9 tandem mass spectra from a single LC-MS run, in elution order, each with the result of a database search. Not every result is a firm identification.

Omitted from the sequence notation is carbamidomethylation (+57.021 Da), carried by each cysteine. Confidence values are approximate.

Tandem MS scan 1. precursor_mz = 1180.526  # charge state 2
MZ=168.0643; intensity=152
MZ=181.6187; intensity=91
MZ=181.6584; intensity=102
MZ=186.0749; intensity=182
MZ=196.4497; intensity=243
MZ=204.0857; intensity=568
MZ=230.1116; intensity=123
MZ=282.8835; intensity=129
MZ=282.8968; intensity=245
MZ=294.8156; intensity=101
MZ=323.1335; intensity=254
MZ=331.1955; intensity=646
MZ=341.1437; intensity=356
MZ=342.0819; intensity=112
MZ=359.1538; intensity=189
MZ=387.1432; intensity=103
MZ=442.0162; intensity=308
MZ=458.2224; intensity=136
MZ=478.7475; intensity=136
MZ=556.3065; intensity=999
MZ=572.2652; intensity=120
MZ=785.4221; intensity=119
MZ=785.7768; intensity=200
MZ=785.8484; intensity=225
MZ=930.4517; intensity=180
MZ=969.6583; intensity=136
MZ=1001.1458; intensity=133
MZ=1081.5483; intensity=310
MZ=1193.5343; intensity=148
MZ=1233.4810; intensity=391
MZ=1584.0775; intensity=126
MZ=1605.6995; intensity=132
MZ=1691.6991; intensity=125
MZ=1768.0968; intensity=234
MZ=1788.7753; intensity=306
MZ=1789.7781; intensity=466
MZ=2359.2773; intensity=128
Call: ETQVNPSSGGSTSNDDLDPQPSK
Confidence: possible
Peak annotations: y5 (556.3065), y3 (331.1955), y18 13C (1789.7781), b3-H2O (341.1437), y18 (1788.7753), b3 (359.1538), b4 (458.2224), b5 (572.2652)

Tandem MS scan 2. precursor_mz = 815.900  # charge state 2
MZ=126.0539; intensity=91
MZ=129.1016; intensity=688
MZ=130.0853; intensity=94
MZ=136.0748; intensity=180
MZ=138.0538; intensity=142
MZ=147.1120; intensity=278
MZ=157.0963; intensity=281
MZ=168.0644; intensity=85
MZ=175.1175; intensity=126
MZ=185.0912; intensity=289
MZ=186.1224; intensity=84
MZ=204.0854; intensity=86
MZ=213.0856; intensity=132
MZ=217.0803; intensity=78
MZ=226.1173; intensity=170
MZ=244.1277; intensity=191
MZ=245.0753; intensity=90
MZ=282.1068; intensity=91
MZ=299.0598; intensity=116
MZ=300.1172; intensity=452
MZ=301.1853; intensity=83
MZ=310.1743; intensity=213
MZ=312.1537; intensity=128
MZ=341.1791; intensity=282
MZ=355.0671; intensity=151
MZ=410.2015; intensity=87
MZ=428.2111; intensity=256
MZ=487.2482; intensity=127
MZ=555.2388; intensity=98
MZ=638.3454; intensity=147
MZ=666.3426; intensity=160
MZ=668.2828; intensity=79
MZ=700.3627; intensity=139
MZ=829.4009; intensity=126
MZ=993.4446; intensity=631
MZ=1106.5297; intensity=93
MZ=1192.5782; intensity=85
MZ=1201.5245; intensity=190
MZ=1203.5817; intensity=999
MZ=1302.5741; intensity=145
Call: SPDKPLPEVNDEYK
Confidence: confident
Modifications: none; Elemental formula: C72H111N17O26; Backbone bonds with an ion: 9 of 13; Protein's organism: Sparus aurata; Residues the ladder does not order: S1-P2, P7-V9, N10-D11
Peak annotations: y10 (1203.5817), y1-H2O (129.1016), y8 (993.4446), b3 (300.1172), b2 (185.0912), internal-PDK (341.1791), a2 (157.0963), y1 (147.1120), b4 (428.2111), y2 (310.1743), internal-DK (244.1277), Imm-Y (136.0748), y11^2 (666.3426), b6 (638.3454), internal-PD (213.0856), internal-PEVND (555.2388), y1-NH3 (130.0853), y9 (1106.5297), b3-H2O (282.1068), internal-DE (245.0753), b4-H2O (410.2015), b11 (1192.5782), y5 (668.2828)
Probably mixed in: DTLTDEQEGGVGEGPK, 2+, precursor 816.37. Ions: b2 (217.0803), y3 (301.1853), y5 (487.2482), y8 (700.3627), y9 (829.4009), y12 (1201.5245), y13 (1302.5741)

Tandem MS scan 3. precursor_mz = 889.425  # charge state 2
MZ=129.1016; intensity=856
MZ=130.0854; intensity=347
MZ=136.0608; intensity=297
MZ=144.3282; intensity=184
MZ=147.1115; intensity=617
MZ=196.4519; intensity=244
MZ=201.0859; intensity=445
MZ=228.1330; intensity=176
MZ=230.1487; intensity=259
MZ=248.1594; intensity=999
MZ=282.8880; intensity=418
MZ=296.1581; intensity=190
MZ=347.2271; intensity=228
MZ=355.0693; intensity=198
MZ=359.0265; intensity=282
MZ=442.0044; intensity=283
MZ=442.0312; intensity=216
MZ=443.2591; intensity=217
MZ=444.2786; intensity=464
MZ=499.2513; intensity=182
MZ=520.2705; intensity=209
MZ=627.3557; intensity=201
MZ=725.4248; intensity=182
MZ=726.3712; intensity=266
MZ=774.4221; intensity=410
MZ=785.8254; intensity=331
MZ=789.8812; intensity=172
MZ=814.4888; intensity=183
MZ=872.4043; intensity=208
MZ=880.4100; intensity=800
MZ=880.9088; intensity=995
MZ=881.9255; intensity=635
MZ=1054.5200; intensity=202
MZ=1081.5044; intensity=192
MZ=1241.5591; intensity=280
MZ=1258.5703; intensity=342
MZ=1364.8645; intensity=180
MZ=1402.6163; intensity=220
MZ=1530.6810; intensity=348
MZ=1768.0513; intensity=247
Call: EALNAVDREMESGQTK
Confidence: probable
Modifications: none; Elemental formula: C71H120N22O29S; Backbone bonds with an ion: 6 of 15; Protein's organism: Sparus aurata; Residues the ladder does not order: E1-A2, L3-A5, V6-E11, S12-G13
Peak annotations: y2 (248.1594), precursor-NH3^2 (880.9088), y1-H2O (129.1016), precursor-H2O^2 (880.4100), y1 (147.1115), b2 (201.0859), b14 (1530.6810), y1-NH3 (130.0854), b11 (1258.5703), y2-H2O (230.1487), b13 (1402.6163), y5 (520.2705), b3-H2O (296.1581), b5 (499.2513), internal-LN (228.1330)

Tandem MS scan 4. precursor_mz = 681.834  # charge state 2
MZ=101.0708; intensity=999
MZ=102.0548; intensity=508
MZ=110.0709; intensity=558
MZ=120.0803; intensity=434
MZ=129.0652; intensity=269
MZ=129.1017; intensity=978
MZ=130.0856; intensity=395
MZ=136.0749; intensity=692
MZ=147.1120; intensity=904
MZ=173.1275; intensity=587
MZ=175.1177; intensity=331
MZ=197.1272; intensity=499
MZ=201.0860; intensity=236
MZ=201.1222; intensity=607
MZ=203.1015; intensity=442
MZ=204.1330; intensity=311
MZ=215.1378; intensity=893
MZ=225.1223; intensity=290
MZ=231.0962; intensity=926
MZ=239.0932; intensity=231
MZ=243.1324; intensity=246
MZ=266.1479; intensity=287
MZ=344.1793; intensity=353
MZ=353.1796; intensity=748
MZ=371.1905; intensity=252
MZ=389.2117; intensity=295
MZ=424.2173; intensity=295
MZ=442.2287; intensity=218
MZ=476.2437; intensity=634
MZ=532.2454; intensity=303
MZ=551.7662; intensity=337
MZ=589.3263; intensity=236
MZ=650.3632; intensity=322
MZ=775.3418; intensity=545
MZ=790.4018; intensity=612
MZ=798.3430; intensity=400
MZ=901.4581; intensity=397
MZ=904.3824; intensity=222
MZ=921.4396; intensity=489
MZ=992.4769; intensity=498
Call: EIQAMSNLSGQGK
Confidence: probable
Modifications: none; Elemental formula: C55H95N17O21S; Backbone bonds with an ion: 9 of 12; Protein's organism: Sparus aurata; Residues the ladder does not order: E1-I2, S6-N7, G10-Q11
Peak annotations: Imm-Q (101.0708), y1-H2O (129.1017), y1 (147.1120), a2 (215.1378), b3-H2O (353.1796), y5 (476.2437), y8 (790.4018), internal-LS (201.1222), internal-LS-CO (173.1275), a1 (102.0548), y10 (992.4769), y9 (921.4396), y1-NH3 (130.0856), y11-H2O^2 (551.7662), y2 (204.1330), y4 (389.2117), b4-H2O (424.2173), b2-H2O (225.1223), b3 (371.1905), b2 (243.1324), y6 (589.3263), b4 (442.2287)

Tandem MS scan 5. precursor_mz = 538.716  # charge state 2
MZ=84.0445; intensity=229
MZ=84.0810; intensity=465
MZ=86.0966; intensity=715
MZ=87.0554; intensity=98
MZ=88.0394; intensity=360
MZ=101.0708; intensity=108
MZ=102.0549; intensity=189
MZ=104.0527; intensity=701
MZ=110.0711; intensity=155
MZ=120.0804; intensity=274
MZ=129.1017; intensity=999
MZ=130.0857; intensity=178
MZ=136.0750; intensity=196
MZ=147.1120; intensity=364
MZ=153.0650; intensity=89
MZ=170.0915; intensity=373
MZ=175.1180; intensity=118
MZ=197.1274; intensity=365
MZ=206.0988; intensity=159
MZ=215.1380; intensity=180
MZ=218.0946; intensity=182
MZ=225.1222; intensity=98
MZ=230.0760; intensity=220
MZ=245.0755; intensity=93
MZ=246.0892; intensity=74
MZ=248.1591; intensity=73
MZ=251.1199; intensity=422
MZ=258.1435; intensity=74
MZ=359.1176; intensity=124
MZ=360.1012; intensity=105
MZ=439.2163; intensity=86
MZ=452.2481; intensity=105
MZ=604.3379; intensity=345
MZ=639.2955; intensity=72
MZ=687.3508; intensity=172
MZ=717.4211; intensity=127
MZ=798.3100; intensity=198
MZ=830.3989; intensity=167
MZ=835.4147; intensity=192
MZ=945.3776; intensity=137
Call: MFDEDYEK
Confidence: confident
Modifications: none; Elemental formula: C47H65N9O18S; Backbone bonds with an ion: 4 of 7; Protein's organism: Sparus aurata; Residues the ladder does not order: D3-D5, Y6-E7
Peak annotations: y1-H2O (129.1017), Imm-M (104.0527), Imm-K-NH3 (84.0810), a2 (251.1199), y1 (147.1120), Imm-D (88.0394), Imm-F (120.0804), Imm-E-H2O (84.0445), y6 (798.3100), Imm-Y (136.0750), Imm-E (102.0549), y1-NH3 (130.0857), y7 (945.3776), internal-DED (360.1012), y3 (439.2163), y2-H2O (258.1435)

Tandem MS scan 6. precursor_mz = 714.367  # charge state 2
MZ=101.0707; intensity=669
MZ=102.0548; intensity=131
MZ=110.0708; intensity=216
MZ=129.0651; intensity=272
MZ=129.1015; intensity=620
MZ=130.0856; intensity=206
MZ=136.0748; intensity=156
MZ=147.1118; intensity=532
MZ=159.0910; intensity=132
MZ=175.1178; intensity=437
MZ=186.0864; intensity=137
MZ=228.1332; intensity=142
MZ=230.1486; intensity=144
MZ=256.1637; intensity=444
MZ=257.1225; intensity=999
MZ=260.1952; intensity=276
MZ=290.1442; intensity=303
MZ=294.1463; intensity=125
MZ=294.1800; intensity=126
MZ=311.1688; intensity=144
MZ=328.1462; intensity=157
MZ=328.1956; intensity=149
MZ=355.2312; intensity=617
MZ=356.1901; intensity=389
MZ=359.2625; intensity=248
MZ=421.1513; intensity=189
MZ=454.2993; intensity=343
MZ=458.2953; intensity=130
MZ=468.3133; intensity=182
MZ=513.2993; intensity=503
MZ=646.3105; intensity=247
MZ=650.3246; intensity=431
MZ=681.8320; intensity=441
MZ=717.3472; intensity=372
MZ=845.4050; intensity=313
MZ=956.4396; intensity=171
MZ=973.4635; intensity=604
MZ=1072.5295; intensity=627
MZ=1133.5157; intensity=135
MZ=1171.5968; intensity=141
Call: AGQVVQQALQDDR
Confidence: confident
Modifications: none; Elemental formula: C58H98N20O22; Backbone bonds with an ion: 9 of 12; Protein's organism: Sparus aurata; Residues the ladder does not order: A1-G2, L9-D11
Peak annotations: b3 (257.1225), a2 (101.0707), y9 (1072.5295), y8 (973.4635), y1 (175.1178), y11^2 (650.3246), b4 (356.1901), y6 (717.3472), y7 (845.4050), y2 (290.1442), b2 (129.0651), y5 (646.3105), y8-NH3 (956.4396), a4 (328.1956), internal-QV (228.1332), y10 (1171.5968), internal-GQ (186.0864)

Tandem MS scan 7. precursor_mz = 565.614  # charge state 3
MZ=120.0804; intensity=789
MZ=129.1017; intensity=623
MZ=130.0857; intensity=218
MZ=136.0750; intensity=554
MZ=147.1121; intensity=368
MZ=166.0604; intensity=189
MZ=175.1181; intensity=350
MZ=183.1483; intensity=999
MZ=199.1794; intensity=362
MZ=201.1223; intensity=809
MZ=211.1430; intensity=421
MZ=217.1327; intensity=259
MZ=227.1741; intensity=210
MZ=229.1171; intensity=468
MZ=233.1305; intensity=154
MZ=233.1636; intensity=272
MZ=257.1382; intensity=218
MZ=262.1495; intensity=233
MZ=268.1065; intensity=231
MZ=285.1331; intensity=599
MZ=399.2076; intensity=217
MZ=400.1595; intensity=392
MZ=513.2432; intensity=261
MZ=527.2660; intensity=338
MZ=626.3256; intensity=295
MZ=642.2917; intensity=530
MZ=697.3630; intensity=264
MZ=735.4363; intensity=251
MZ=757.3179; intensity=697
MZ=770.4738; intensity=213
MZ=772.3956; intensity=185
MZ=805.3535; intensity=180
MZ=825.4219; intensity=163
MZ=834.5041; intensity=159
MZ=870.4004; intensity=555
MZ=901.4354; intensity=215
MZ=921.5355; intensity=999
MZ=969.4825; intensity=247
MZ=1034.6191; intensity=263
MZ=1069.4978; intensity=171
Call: FHDLLAQLDDQHSR
Confidence: confident
Modifications: none; Elemental formula: C73H111N23O24; Backbone bonds with an ion: 12 of 13; Protein's organism: Sparus aurata; Residues the ladder does not order: F1-H2
Peak annotations: internal-DL-CO (201.1223), Imm-F (120.0804), y6 (757.3179), b2 (285.1331), y7 (870.4004), y5 (642.2917), internal-DL (229.1171), b3 (400.1595), internal-LL-CO (199.1794), y1 (175.1181), y4 (527.2660), b5 (626.3256), b6 (697.3630), b4 (513.2432), y2 (262.1495), a2 (257.1382), y3 (399.2076), internal-LL (227.1741), y9 (1069.4978), b7 (825.4219)

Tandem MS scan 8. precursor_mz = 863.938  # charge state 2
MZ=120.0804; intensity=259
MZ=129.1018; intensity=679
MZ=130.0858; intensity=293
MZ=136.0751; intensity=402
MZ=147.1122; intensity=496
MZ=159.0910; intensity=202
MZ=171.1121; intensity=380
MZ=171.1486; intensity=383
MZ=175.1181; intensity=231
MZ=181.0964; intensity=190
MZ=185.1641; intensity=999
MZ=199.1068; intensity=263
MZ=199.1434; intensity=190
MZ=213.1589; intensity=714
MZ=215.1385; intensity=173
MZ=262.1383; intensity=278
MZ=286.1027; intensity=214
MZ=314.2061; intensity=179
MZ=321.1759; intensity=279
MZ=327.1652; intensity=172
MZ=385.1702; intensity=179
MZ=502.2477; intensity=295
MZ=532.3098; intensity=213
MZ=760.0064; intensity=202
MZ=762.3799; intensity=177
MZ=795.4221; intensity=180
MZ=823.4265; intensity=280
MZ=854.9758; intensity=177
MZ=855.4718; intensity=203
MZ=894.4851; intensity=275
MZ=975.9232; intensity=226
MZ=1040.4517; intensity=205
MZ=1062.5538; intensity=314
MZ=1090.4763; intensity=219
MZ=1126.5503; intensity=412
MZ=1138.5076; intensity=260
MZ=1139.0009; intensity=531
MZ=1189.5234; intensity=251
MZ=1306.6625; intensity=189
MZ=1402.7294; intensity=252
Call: VVSDTVGM(ox)VYQSVAGAK
Confidence: probable
Modifications: oxidation on M8; Elemental formula: C74H123N19O26S; Backbone bonds with an ion: 6 of 16; Protein's organism: Sparus aurata; Residues the ladder does not order: S3-T5, G7-V9, Y10-Q11, S12-A16
Peak annotations: y1-H2O (129.1018), y1 (147.1122), y11 (1126.5503), Imm-Y (136.0751), a2 (171.1486), y11-CH4SO (1062.5538), b5 (502.2477), y1-NH3 (130.0858), y8 (823.4265), y6 (532.3098), b2 (199.1434)

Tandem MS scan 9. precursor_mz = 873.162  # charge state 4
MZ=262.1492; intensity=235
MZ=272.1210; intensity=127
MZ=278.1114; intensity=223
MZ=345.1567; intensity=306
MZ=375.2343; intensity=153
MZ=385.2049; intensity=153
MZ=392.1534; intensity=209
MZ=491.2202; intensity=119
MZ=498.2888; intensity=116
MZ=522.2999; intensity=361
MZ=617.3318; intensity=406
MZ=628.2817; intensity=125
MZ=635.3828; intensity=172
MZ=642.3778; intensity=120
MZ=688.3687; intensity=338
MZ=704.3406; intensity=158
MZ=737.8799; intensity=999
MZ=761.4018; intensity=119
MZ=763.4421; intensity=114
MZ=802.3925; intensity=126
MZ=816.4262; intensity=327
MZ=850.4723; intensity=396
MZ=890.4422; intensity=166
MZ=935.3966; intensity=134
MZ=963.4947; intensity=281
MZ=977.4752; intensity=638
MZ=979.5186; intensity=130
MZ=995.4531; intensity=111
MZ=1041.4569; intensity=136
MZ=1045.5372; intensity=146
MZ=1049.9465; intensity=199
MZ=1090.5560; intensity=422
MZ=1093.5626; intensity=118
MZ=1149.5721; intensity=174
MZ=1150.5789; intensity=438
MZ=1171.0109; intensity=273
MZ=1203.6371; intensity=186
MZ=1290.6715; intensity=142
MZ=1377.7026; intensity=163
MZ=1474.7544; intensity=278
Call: HSDGSQDSISLNHTFNETQIEWFQAGSALNR
Confidence: possible
Peak annotations: y6 (617.3318), y7 (688.3687), y8 (816.4262), y9 (963.4947), b21^2 (1171.0109), b19^2 (1049.9465), y10 (1149.5721), b17^2 (935.3966), y14-NH3^2 (802.3925)

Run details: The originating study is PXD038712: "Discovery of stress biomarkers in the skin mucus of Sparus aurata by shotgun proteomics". Species sampled: Sparus aurata. Digested with trypsin. Instrument = Q Exactive.